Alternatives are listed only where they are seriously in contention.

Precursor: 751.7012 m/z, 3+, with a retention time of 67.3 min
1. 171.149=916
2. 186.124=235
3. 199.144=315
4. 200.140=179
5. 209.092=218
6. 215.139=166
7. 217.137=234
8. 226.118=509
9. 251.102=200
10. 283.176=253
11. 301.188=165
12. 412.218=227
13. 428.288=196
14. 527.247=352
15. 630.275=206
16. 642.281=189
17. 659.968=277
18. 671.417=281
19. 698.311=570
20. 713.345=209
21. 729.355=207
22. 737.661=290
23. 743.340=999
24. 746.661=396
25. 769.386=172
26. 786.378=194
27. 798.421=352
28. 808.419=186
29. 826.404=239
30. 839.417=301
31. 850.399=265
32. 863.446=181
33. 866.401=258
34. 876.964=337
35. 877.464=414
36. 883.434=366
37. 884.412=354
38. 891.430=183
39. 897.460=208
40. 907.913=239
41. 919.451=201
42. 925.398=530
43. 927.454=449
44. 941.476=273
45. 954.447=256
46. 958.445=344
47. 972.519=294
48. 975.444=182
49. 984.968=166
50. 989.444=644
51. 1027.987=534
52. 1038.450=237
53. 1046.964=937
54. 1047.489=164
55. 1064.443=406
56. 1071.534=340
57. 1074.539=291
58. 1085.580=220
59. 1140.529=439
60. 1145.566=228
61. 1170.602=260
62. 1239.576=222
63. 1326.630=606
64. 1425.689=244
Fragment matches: 839.417 -> y6; 954.447 -> y7; 1140.529 -> y8; 1239.576 -> y9; 1326.630 -> y10; 1425.689 -> y11; 713.345 -> y11(2+); 927.454 -> y15(2+); 1027.987 -> y18(2+); 199.144 -> b2; 171.149 -> a2
Peptide: VVSGGEEGLVSVWDYRMNQK
Match confidence: strong, 90%
Chemical formula: C98H153N27O32S | Theoretical neutral mass: 2252.0896 Da | Intensity explained: 22% | Backbone bonds with an ion: 8 of 19 | Taxon: Mus musculus | Neutral mass: 2252.082 Da | Order not fixed by the main ion series: S3-G5, E6-L9, Y15-K20

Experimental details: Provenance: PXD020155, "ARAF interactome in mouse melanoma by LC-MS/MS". The sample analysed here came from Mus musculus. Sample details: strain: NRAS-mutated mouse melanoma cells; material: cultured melanoma cells; medium: HAM F-12 with 10% fetal bovine serum; extract: anti-ARAF immunoprecipitation, on-bead tryptic digest. The protease here was trypsin. Mass spectrometer Q Exactive HF-X, fragmentation HCD.